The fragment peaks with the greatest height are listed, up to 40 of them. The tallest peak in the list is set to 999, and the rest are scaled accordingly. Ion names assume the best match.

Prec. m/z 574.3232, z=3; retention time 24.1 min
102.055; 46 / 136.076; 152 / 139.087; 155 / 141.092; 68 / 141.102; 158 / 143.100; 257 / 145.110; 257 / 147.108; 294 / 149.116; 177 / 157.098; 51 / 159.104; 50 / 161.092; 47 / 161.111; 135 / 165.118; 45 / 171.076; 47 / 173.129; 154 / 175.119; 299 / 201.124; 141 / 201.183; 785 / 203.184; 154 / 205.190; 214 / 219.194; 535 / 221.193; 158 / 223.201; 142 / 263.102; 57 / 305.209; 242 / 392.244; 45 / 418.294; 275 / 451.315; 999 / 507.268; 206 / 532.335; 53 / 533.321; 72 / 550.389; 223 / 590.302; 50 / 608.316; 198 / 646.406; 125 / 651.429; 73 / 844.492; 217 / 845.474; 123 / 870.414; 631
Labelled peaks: 451.315 = y1+ +K[iTRAQ8plex], 550.389 = y2+ +V, 651.429 = y3+ +T, 392.244 = b1+ +[iTRAQ8plex]-S, 507.268 = b2+ +D, 608.316 = b3+ +T, 870.414 = b5+ +FD, 590.302 = b3-H2O+, 305.209 = intact tag
Rank 1: [iTRAQ8plex]-SDTFDISTVK[iTRAQ8plex]
Est. probability: 99%
Mods: an iTRAQ 8-plex tag on the N-terminus and an iTRAQ 8-plex tag on K10 | Formula: C62[13C]14H125N17[15N]2O25 | Precursor mass error: -1.5 ppm | Source protein: Microtubule-associated protein 1Ab (A0A3Q1EYE7) | Species: Acanthochromis polyacanthus | Neutral mass: 1719.948 Da | Residues whose order the peaks leave open: F4-D5, I6-S7

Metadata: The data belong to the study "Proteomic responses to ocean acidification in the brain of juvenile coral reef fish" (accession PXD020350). The sample was taken from Acanthochromis polyacanthus. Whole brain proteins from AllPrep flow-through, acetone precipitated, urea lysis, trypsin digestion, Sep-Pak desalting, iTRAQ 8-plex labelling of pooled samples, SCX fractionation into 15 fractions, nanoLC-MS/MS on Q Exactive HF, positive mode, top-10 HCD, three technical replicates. Sample conditions: material: whole brain; time: juvenile, 5 weeks old; extract: protein, tryptic peptides, SCX fractionated; mixed channels: control and elevated CO2 (short-term, long-term, inter-generational) for sensitive and tolerant parental phenotypes. The sample was digested using trypsin. The peptides were measured on Q Exactive HF.